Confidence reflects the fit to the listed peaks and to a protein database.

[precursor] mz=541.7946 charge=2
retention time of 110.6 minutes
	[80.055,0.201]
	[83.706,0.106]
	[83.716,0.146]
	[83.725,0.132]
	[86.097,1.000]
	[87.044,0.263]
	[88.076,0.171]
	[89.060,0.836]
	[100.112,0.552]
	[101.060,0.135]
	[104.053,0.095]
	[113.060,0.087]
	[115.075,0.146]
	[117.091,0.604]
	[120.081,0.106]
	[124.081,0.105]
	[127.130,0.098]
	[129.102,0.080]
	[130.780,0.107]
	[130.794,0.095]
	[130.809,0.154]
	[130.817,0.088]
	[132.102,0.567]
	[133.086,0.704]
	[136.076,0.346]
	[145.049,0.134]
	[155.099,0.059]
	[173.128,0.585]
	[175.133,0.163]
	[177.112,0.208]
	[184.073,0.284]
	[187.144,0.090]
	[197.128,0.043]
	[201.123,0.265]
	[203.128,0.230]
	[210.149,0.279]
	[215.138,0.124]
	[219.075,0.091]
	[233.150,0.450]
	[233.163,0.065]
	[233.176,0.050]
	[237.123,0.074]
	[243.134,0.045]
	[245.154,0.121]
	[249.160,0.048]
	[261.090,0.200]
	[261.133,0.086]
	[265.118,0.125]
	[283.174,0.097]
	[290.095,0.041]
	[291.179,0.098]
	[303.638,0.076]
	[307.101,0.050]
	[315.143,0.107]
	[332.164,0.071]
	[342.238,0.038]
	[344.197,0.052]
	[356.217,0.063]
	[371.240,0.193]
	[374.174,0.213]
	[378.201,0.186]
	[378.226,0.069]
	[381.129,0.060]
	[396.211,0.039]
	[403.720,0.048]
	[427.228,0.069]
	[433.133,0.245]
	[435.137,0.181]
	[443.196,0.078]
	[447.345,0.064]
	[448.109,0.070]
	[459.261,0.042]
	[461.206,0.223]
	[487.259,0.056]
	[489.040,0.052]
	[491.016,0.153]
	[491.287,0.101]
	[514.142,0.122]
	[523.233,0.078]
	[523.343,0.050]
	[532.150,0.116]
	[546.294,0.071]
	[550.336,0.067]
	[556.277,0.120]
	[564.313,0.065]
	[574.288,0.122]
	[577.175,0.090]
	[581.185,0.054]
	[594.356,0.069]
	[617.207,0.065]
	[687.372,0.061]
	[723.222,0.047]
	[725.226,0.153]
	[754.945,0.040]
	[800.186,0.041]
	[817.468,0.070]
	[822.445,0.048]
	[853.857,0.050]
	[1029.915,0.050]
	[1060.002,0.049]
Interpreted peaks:
- imm L/I, 86.10
- a_2, 173.13
- y_1, 132.10
- y_2, 233.15
- imm Y, 136.08
- b_2, 201.12
- b_4, 461.21
- internal LME, 374.17
- y_3-H2O, 378.20
- y_2-H2O, 215.14
- b_5, 574.29
- b_5-H2O, 556.28
- y_4-H2O, 491.29
- imm M, 104.05
- b_4-H2O, 443.20
- b_3, 332.16
- a_5, 546.29
- internal EIL, 356.22
- b_6, 687.37
- internal LMEI, 487.26
- y_3, 396.21
Possible sequences: {"SLMEILYTL": "99%"}
Mass error: +1.6 ppm
Explained intensity: 32%
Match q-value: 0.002
Source protein: Conserved oligomeric Golgi complex subunit 7 (COG7, P83436)
Protein positions: 545-553
Measured neutral mass: 1081.575 Da
Order not fixed by the main ion series: S1-L2

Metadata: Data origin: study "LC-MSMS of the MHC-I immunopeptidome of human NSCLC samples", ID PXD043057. The sample derives from Homo sapiens. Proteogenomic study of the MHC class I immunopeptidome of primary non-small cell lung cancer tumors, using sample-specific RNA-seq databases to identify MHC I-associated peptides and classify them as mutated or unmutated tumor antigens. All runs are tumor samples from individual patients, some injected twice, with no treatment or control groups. Protease digestion: not performed. Measurements were performed with orbitrap as the instrument.